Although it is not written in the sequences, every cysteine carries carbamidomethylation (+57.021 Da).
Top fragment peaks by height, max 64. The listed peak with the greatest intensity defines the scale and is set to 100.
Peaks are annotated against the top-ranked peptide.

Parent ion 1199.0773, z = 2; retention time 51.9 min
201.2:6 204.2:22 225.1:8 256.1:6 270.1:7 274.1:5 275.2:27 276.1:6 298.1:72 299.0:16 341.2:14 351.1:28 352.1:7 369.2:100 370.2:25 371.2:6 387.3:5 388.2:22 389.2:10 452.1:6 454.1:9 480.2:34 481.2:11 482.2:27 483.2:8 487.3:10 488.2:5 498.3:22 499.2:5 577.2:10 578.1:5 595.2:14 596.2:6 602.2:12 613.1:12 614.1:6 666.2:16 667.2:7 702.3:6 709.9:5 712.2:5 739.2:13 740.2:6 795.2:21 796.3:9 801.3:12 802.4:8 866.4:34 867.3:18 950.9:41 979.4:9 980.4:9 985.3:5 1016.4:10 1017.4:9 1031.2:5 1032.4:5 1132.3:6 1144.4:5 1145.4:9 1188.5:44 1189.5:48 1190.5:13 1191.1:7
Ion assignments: 204.2 (y2), 275.2 (y3), 388.2 (y4), 487.3 (y5), 602.2 (y6), 739.2 (y7), 1016.4 (y9), 1188.5 (y11), 709.9 (y13^2), 950.9 (y18^2), 225.1 (b2), 369.2 (b4), 498.3 (b5), 595.2 (b6), 666.2 (b7), 795.2 (b8), 866.4 (b9), 979.4 (b10), 351.1 (b4-18), 480.2 (b5-18), 577.2 (b6-18), 341.2 (a4), 499.2 (b5 iso1), 596.2 (b6 iso1), 667.2 (b7 iso1), 740.2 (y7 iso1), 796.3 (b8 iso1), 867.3 (b9 iso1)
Likeliest peptide: [Gln->pyro-Glu]-QLGSEPAEAIMVGDNYHDVLAGK (confident)
Mods: cyclisation to pyroglutamate on the N-terminus
Chemical formula: C104H161N27O36S
Error: +3.4 ppm
Intensity explained: 58%
Cleavages seen: 16 of 22
From protein: Pyrophosphatase PpaX (ppaX, Q9JMQ2)
Location: 153-175
Organism: Bacillus subtilis
Measured neutral mass: 2396.140 Da

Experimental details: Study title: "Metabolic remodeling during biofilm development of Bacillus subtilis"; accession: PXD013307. The sample was taken from Bacillus subtilis subsp. subtilis NCIB 3610 = ATCC 6051 = DSM 10. The sample: strain: NCIB 3610; material: pellicle biofilm cells; time: 28 h. Protease: trypsin. The fragmentation method was HCD. Fragment tolerance: 0.5 m/z.